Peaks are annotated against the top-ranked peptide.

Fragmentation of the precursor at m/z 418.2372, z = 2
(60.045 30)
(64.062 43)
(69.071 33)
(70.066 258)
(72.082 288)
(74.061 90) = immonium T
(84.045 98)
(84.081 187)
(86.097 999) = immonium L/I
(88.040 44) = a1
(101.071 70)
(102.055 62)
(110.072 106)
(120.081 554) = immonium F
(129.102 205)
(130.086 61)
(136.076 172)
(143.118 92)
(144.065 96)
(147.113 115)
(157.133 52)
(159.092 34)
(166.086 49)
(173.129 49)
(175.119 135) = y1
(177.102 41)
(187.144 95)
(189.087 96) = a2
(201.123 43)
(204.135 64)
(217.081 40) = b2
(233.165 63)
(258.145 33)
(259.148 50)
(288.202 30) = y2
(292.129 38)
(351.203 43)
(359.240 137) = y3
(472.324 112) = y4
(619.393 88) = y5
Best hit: DTFIALR 75%

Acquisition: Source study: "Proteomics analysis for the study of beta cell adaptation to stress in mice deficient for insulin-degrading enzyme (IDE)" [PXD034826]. Sample organism: Mus musculus. Conditions of this sample: strain: NOD; material: pancreatic islets. Digestion enzyme: trypsin. These spectra were measured on timsTOF. Fragments with a clear isotope pattern were recalculated as singly charged ions.